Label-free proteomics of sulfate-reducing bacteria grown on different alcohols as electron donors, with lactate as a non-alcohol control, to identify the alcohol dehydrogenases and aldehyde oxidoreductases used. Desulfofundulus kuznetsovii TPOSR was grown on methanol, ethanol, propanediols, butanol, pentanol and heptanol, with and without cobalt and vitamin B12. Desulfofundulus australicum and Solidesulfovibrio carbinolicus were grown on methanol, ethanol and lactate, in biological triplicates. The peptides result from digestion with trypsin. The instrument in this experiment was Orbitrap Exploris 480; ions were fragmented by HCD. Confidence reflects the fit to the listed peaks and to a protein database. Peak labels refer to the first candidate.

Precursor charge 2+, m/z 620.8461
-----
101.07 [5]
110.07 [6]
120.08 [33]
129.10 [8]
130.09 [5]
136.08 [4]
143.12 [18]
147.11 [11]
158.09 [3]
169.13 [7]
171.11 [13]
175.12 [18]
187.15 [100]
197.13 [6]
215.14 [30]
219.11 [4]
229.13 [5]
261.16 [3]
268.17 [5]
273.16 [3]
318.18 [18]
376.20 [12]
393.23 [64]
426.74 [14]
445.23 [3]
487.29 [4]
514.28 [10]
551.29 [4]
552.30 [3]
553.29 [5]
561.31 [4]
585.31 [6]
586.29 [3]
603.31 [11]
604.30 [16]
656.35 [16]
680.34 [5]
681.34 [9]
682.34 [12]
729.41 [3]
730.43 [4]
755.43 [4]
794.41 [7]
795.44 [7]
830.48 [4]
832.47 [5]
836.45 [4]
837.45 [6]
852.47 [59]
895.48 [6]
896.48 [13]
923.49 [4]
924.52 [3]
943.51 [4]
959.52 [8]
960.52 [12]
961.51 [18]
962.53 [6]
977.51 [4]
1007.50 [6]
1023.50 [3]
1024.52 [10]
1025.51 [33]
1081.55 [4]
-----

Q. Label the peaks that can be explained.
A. 101.07 is imm. Q; 120.08 is imm. F; 143.12 is a2; 158.09 is y1-17; 171.11 is b2; 175.12 is y1; 268.17 is internal APV; 318.18 is b3; 426.74 is y9^2; 514.28 is y5; 585.31 is y6; 656.35 is y7; 755.43 is y8; 852.47 is y9; 923.49 is y10

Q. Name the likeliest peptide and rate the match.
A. AVFAPVAAPGGQR
Match probability: 99%
Alternative assignments: none found

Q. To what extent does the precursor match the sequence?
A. Error +4.2 ppm vs. calculated m/z 620.8435.

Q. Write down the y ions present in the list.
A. y1, y5, y6, y7, y8, y9 and y10.